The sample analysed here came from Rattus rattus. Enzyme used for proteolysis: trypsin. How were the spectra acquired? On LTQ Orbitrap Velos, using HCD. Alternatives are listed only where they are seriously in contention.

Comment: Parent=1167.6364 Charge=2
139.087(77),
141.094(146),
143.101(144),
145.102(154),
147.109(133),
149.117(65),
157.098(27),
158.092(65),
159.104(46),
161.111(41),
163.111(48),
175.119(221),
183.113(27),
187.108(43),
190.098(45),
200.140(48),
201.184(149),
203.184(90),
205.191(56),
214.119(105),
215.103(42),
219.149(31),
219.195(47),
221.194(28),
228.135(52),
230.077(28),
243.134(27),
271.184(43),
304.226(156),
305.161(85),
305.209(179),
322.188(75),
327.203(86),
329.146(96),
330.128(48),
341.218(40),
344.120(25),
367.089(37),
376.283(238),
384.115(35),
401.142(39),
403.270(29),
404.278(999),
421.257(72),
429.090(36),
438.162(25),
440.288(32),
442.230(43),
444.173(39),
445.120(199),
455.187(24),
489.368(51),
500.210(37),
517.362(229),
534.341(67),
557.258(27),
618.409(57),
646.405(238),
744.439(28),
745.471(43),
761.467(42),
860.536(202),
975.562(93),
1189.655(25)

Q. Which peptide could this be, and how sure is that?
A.
- (+304.21)-VIEVGNNDVDDVNIIVFR (almost certain, 99%)

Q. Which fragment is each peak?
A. 175.119 -> y1 +R; 322.188 -> y2 +F; 421.257 -> y3 +V; 534.341 -> y4 +I; 761.467 -> y6 +NI; 860.536 -> y7 +V; 975.562 -> y8 +D; 1189.655 -> y10 +VD; 404.278 -> b1 +(+304.21)-V; 517.362 -> b2 +I; 646.405 -> b3 +E; 745.471 -> b4 +V; 158.092 -> y1-NH3; 305.161 -> y2-NH3; 744.439 -> y6-NH3; 376.283 -> a1; 489.368 -> a2; 618.409 -> a3; 157.098 -> int. VG; 187.108 -> int. DV-CO; 200.140 -> int. NI-CO; 214.119 -> int. VN; 215.103 -> int. DV; 228.135 -> int. NI; 230.077 -> int. ND; 243.134 -> int. IE; 327.203 -> int. VNI; 329.146 -> int. NDV; 330.128 -> int. DVD; 341.218 -> int. NII; 344.120 -> int. NND; 401.142 -> int. GNND; 440.288 -> int. VNII; 442.230 -> int. DVNI; 444.173 -> int. NDVD; 305.209 -> whole tag